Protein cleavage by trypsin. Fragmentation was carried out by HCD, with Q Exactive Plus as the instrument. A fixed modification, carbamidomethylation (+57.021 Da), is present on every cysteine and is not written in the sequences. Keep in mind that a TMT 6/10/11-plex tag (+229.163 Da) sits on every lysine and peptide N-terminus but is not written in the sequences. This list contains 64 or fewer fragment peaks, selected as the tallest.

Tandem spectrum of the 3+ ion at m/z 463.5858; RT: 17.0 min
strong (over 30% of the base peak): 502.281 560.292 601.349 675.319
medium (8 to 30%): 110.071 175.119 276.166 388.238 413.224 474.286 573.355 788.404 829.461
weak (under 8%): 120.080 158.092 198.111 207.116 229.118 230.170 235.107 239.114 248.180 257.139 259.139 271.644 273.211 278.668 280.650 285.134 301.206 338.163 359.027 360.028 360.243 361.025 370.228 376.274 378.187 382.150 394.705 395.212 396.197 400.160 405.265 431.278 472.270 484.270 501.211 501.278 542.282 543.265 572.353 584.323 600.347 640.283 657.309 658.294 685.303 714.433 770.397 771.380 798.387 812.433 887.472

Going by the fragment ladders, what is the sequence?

At charge 3+, a precursor m/z of 463.5858 gives a neutral mass of 1387.736 Da.

y series, C-terminal residue first, counted from water plus a proton (19.018):
y1 175.119: +156.101 = R
y2 276.166: +101.047 = T
y3 413.224: +137.058 = H
y4 560.292: +147.068 = F
y5 675.319: +115.027 = D
y6 788.404: +113.085 = L/I
y7 887.472: +99.068 = V
Interval from the last y ion to the full peptide (MH+): 501.27 = residues left unassigned

Series: b; read from: N-terminus; start: a proton (1.007):
b1 301.206: +300.199 = A with the terminal +229.16
b2 388.238: +87.032 = S
b3 502.281: +114.043 = N
b4 601.349: +99.068 = V
b5 714.433: +113.084 = L/I
b6 829.461: +115.028 = D

Result: ASNVLDFHTR, 1387.741 Da (calculated). The masses do not tell L from I, so that choice is not read from the ladders.

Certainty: very high, 99%
Peaks accounted for: 175.119 y1 +R, 276.166 y2 +T, 413.224 y3 +H, 207.116 y3++, 560.292 y4 +F, 280.650 y4++, 675.319 y5 +D, 338.163 y5++, 788.404 y6 +L, 394.705 y6++, 887.472 y7 +V, 301.206 b1 +A, 388.238 b2 +S, 502.281 b3 +N, 601.349 b4 +V, 714.433 b5 +L, 829.461 b6 +D, 158.092 y1-NH3, 259.139 y2-NH3, 395.212 y3-H2O, 396.197 y3-NH3, 198.111 y3-H2O++, 542.282 y4-H2O, 543.265 y4-NH3, 271.644 y4-H2O++, 657.309 y5-H2O, 658.294 y5-NH3, 770.397 y6-H2O, 771.380 y6-NH3, 370.228 b2-H2O, 484.270 b3-H2O, 584.323 b4-NH3, 812.433 b6-NH3, 273.211 a1, 360.243 a2, 474.286 a3, 573.355 a4, 229.118 internal LD, 239.114 internal HT, 257.139 internal FH-CO, 285.134 internal FH, 400.160 internal DFH, 501.211 internal DFHT, 110.071 immonium H, 120.080 immonium F, 230.170 cleaved tag